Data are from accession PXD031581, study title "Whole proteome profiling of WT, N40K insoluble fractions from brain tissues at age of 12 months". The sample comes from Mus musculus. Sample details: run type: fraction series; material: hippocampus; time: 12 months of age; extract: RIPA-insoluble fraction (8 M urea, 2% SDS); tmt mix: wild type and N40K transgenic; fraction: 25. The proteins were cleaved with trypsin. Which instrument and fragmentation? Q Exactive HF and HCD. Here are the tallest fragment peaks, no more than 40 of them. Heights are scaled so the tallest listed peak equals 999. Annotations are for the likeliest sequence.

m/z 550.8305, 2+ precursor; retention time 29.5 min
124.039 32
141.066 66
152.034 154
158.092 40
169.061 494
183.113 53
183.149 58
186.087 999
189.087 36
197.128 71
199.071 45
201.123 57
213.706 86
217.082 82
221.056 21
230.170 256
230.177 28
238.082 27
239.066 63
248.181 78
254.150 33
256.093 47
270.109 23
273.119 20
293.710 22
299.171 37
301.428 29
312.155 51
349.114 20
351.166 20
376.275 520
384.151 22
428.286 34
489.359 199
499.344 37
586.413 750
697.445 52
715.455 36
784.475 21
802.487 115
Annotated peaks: 376.275 y1, 489.359 y2, 586.413 y3, 715.455 y4, 802.487 y5, 186.087 b2, 299.171 b3, 697.445 y4-H2O, 784.475 y5-H2O, 169.061 b2-NH3, 158.092 a2, 183.113 internal IS-H2O, 189.087 internal SE-CO, 199.071 internal SE-H2O, 201.123 internal IS, 217.082 internal SE, 230.170 whole tag
Match: GQISEPLK(tmt)
Est. probability: 0.99
Modifications: a TMT 6/10/11-plex tag on K8; Precursor mass error: +2.2 ppm; Bond coverage: 6 of 7; Observed mass: 1099.646 Da; Order not shown by the fragments: G1-Q2